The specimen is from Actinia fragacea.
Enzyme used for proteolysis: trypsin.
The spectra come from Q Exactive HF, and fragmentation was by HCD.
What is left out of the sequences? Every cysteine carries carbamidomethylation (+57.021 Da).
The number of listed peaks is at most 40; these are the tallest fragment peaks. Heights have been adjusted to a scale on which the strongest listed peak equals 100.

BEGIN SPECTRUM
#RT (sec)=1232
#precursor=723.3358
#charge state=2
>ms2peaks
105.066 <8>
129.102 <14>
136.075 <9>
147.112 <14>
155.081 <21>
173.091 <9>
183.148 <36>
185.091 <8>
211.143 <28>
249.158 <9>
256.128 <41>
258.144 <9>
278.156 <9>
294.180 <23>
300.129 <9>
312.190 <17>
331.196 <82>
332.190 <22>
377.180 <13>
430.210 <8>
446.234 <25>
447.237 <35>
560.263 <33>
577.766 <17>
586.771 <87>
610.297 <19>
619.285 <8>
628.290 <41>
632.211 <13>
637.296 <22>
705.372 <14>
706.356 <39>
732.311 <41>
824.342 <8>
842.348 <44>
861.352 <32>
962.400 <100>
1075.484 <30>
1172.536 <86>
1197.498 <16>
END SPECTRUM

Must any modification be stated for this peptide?
No.

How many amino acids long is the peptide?
A total of 15 residues.

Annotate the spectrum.
- y1 +K, 147.112
- y3 +PS, 331.196
- y6 +GGD, 560.263
- y8 +GD, 732.311
- y9 +E, 861.352
- y10 +T, 962.400
- y11 +L, 1075.484
- y12 +P, 1172.536
- y12^2+, 586.771
- y13^2+ +T, 637.296
- b2 +AT, 173.091
- y1-H2O, 129.102
- y12-H2O^2+, 577.766
- y13-H2O^2+, 628.290
- b2-H2O, 155.081
- b3-H2O, 256.128
- int PL-CO, 183.148
- int PS, 185.091
- int PL, 211.143
- int TPL-H2O, 294.180
- int TPL, 312.190

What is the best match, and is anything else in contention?
ATTPLTEGDGGDPSK - very high, 99%

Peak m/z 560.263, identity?
That's y6 at m/z 560.263, in other words the last 6 residues (GGDPSK), charge 1+.

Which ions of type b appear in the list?
b2.